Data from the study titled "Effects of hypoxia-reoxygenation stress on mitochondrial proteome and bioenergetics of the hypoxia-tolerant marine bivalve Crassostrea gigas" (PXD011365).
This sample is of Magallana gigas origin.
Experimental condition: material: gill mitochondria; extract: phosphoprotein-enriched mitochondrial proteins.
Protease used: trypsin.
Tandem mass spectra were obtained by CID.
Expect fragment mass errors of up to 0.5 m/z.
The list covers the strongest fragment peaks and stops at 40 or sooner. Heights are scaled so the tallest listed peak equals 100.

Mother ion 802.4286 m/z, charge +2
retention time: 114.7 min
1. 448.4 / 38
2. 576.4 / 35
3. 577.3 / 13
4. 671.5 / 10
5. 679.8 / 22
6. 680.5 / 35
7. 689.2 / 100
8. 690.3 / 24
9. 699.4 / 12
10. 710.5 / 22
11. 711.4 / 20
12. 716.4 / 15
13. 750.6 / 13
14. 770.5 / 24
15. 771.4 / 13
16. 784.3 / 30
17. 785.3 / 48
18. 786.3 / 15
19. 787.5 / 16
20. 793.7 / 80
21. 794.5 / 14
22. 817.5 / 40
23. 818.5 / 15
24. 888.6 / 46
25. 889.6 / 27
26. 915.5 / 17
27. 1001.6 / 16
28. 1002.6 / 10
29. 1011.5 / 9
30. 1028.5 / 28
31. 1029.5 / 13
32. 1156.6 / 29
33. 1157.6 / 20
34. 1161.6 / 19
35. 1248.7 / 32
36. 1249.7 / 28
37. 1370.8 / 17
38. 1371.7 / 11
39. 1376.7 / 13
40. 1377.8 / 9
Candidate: NIQSC(+57.02)LAQLQTLSK (near certain, 99%)
Modified residues: carbamidomethylation on C5 | Formula: C67H118N20O23S | Calculated monoisotopic mass: 1602.8399 Da | Error: +1.7 ppm | Matched intensity: 75% | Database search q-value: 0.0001 | Order not shown by the fragments: N1-I2, T11-L12, S13-K14
What each peak is: 448.4 y4 | 576.4 y5 | 817.5 y7 | 888.6 y8 | 1001.6 y9 | 1161.6 y10 | 1248.7 y11 | 1376.7 y12 | 689.2 y12++ | 716.4 b6 | 787.5 b7 | 915.5 b8 | 1028.5 b9 | 1156.6 b10 | 1370.8 b12 | 699.4 b6-NH3 | 770.5 b7-NH3 | 1011.5 b9-NH3 | 793.7 parent-H2O++ | 577.3 y5 isotope | 771.4 b7-NH3 isotope | 818.5 y7 isotope | 889.6 y8 isotope | 1002.6 y9 isotope | 1029.5 b9 isotope | 1157.6 b10 isotope | 1249.7 y11 isotope | 1371.7 b12 isotope | 1377.8 y12 isotope